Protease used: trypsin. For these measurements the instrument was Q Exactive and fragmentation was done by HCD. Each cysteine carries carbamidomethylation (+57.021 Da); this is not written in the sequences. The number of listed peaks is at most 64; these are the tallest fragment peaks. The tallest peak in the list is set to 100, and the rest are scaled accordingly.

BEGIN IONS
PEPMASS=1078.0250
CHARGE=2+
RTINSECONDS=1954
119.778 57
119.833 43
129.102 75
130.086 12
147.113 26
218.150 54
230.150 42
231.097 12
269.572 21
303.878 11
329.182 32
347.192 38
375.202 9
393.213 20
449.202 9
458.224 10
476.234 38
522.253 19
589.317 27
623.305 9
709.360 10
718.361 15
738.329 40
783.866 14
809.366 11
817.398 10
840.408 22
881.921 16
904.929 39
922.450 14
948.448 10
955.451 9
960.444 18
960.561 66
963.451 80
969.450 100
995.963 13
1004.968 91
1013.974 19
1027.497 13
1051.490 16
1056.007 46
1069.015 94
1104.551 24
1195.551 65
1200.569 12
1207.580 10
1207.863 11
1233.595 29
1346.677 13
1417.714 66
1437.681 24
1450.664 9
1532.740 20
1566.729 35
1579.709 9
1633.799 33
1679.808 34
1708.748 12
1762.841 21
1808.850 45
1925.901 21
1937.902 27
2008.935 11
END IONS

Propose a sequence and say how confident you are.
TKYETDAIQ[Deamidated]RTEELEEAK (secure, 99%)

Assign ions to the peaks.
y1-H2O 129.102, y1-NH3 130.086, y1 147.113, y2 218.150, b2 230.150, ET internal 231.097, y3-H2O 329.182, y3 347.192, b3-H2O 375.202, b3 393.213, y4-H2O 458.224, y4 476.234, b4 522.253, y5 589.317, b5 623.305, y12 2+ 709.360, y6 718.361, b6 738.329, b13 2+ 783.866, b7 809.366, y14 2+ 817.398, b14 2+ 840.408, y15 2+ 881.921, b15 2+ 904.929, b8 922.450, y8 948.448, b16-H2O 2+ 960.444, y16 2+ 963.451, b16 2+ 969.450, b17-H2O 2+ 995.963, b17 2+ 1004.968, y17 2+ 1027.497, b9 1051.490, p-H2O 2+ 1069.015, y9 1104.551, y10 1233.595, y11 1346.677, y12 1417.714, b12 1437.681, y13 1532.740, b13 1566.729, y14 1633.799, b14 1679.808, y15 1762.841, b15 1808.850, y16 1925.901, b16 1937.902, b17 2008.935

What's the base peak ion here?
m/z 969.450 is due to b16 2+, that is, the first 16 residues (TKYETDAIQRTEELEE), charge 2+.

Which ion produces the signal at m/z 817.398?
Assignment for m/z 817.398: y14 2+, i.e. the last 14 residues (TDAIQRTEELEEAK), charge 2+.

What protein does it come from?
Myosin-2 (MYH2, Q9UKX2), residues 1379 to 1396 (other genes whose proteins hold it: 7).

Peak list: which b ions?
b2, b3, b4, b5, b6, b7, b8, b9, b12, b13, b14, b15, b16 and b17.